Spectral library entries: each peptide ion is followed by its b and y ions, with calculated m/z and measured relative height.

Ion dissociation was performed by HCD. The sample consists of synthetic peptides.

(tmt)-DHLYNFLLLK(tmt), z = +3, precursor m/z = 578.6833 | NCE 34
241.632	2	b2++
298.174	11	b3++
345.197	2	b1
376.276	38	y1
379.705	15	b4++
436.727	100	b5++
482.256	23	b2
489.360	62	y2
510.261	62	b6++
566.803	9	b7++
595.340	19	b3
602.444	57	y3
623.345	1	b8++
715.528	17	y4
758.403	7	b4
862.596	5	y5
872.446	8	b5
976.639	3	y6
1019.515	4	b6
1132.599	2	b7

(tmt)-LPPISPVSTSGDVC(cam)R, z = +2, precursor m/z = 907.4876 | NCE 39
175.119	55	y1
335.150	14	y2
343.254	100	b1
434.218	100	y3
440.307	14	b2
549.245	10	y4
606.266	6	y5
693.298	14	y6
736.364	8	y14++
737.476	8	b5
794.346	14	y7
881.378	42	y8
980.447	17	y9
1077.499	62	y10
1164.531	49	y11
1277.615	16	y12
1374.668	30	y13
1471.721	49	y14

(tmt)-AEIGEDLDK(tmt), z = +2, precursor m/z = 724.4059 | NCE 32
301.207	30	b1
376.276	100	y1
430.250	64	b2
491.303	13	y2
543.334	25	b3
600.355	8	b4
604.387	39	y3
719.414	11	y4
729.398	11	b5
844.425	34	b6
848.456	4	y5
905.478	22	y6
957.509	5	b7
1018.562	13	y7
1072.536	30	b8
1147.604	8	y8

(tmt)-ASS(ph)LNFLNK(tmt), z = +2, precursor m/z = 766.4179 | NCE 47
301.207	100	b1
376.276	62	y1
388.239	44	b2
490.319	53	y2
603.403	24	y3
750.471	13	y4
864.514	8	y5
977.598	2	y6

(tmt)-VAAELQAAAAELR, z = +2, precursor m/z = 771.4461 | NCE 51
175.119	59	y1
288.203	37	y2
329.239	50	b1
400.276	43	b2
415.230	2	y8++
417.246	3	y3
471.313	36	b3
488.283	3	y4
559.320	3	y5
600.355	100	b4
630.357	3	y6
701.394	3	y7
713.440	27	b5
829.453	2	y8
841.498	10	b6
912.535	3	b7
942.537	3	y9
983.572	1	b8

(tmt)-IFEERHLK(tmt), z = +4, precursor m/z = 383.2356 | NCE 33
245.184	4	y2++
261.511	3	y4+++
304.526	14	y5+++
313.713	6	y3++
343.254	55	b1
347.861	4	b6+++
376.276	100	y1
391.764	10	y4++
396.563	3	y7+++
452.758	49	b5++
456.285	36	y5++
489.360	22	y2
490.323	26	b2
520.806	40	y6++
521.288	33	b6++
577.830	2	b7++
594.340	17	y7++
619.365	17	b3
626.419	7	y3
748.408	5	b4
904.509	5	b5

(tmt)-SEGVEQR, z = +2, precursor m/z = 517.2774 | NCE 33
175.119	35	y1
303.178	100	y2
446.245	22	b2
503.266	11	b3
588.310	11	y5
602.335	26	b4
717.353	10	y6
731.377	90	b5
859.436	22	b6

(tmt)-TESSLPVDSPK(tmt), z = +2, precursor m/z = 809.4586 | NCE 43
331.218	51	b1
376.276	84	y1
460.260	59	b2
473.328	100	y2
547.292	57	b3
560.361	71	y3
634.325	100	b4
675.387	15	y4
747.409	39	b5
774.456	3	y5
844.461	4	b6
871.509	23	y6
943.530	3	b7
984.593	2	y7
1058.557	12	b8
1145.589	1	b9